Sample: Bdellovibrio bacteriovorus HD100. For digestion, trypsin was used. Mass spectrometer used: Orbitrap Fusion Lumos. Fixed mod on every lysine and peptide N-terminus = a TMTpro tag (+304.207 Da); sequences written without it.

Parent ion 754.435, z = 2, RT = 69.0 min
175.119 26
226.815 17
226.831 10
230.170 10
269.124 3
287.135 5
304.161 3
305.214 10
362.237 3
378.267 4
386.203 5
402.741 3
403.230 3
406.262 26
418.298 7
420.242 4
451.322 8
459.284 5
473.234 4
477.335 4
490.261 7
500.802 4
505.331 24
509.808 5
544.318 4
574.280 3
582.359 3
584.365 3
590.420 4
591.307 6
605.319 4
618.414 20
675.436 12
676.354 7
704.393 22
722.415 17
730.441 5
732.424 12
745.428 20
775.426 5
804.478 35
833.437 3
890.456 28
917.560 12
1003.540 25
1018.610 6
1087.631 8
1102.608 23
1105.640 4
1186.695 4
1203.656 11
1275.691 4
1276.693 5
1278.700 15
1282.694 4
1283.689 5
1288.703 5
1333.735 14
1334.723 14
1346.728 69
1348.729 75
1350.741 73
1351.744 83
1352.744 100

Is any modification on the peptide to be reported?
No modification to report.

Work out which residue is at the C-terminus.
Arginine, R.

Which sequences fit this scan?
TVIGEITSVER 0.99

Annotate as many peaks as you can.
y1 at 175.119, y2-NH3 at 287.135, y2 at 304.161, cleaved tag at 305.214, a1 at 378.267, y3-NH3 at 386.203, y3 at 403.230, b1 at 406.262, y4-NH3 at 473.234, a2 at 477.335, y4 at 490.261, b2 at 505.331, y5-NH3 at 574.280, a3 at 590.420, y5 at 591.307, b3 at 618.414, b4 at 675.436, y6 at 704.393, precursor-H2O++ at 745.428, b5 at 804.478, y7 at 833.437, y8 at 890.456, b6 at 917.560, y9 at 1003.540, b7 at 1018.610, b8-H2O at 1087.631, y10 at 1102.608, b8 at 1105.640, b9-H2O at 1186.695

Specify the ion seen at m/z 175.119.
m/z 175.119 is labelled y1, which refers to the last residue (R), charge 1+.

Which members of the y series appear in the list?
y1, y2, y3, y4, y5, y6, y7, y8, y9 and y10.